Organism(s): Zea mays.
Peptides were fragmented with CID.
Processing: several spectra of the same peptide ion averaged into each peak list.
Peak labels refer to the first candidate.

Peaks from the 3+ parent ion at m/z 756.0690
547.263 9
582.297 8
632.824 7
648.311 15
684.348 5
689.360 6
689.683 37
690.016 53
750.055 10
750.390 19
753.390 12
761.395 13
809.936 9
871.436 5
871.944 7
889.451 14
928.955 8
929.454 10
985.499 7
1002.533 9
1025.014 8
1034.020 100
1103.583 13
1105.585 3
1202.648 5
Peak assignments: y(5) 547.26, y(6) +T 648.31, y(7) +L 761.40, y(8) +Q 889.45, y(9) +L 1002.53, y(10) +T 1103.58, y(11) +V 1202.65, y(16)++ 871.44, y(17)++ +D 928.96, y(18)++ +I 985.50, y(19)++ +P 1034.02, y(19)+++ 689.68, b(11)++ 582.30, b(12)++ +T 632.82, b(13)++ +L 689.36, b(14)++ +Q 753.39, b(15)++ +L 809.94, y(19)-H2O++ 1025.01, parent-H2O+++ 750.06, parent-NH3+++ 750.39, y(19)+++ 13C 690.02, y(16)++ 13C 871.94, y(17)++ 13C 929.45
Peptide call: AKPIDVSDHTVTLQLTGDLDK
Certainty: firm, 99%
Modified residues: none
Matched intensity: 98%
Bond coverage: 11 of 20
Order not shown by the fragments: A1-K2, V6-T10, G17-K21